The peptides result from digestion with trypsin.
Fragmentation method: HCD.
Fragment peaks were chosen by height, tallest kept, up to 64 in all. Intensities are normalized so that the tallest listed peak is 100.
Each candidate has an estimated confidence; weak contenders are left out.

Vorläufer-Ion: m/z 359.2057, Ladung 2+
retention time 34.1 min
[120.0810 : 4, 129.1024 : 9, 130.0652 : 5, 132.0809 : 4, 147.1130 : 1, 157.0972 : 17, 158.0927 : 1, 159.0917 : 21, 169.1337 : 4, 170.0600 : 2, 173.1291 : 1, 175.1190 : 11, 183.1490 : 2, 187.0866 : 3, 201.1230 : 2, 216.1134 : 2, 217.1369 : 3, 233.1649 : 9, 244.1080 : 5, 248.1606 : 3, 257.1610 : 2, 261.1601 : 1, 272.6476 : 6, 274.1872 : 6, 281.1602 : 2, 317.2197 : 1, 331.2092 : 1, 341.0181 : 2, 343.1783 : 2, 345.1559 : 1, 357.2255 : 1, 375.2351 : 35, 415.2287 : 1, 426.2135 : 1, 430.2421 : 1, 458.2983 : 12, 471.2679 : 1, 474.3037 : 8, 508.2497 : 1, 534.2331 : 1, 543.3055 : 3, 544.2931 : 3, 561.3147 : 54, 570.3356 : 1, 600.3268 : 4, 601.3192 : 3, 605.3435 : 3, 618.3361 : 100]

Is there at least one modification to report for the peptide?
The answer is no.

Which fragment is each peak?
175.1190 y(1) +R
274.1872 y(2) +V
375.2351 y(3) +T
561.3147 y(4) +W
281.1602 y(4)^2
618.3361 y(5) +G
157.0972 b(2) +VG
343.1783 b(3) +W
158.0927 y(1)-NH3
257.1610 y(2)-NH3
357.2255 y(3)-H2O
543.3055 y(4)-H2O
544.2931 y(4)-NH3
272.6476 y(4)-NH3^2
600.3268 y(5)-H2O
426.2135 b(4)-H2O
129.1024 a(2)
173.1291 internal TV-CO
201.1230 internal TV
216.1134 internal GW-CO
244.1080 internal GW
345.1559 internal GWT
159.0917 imm. W

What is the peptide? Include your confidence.
VGWTVR
Estimated confidence: firm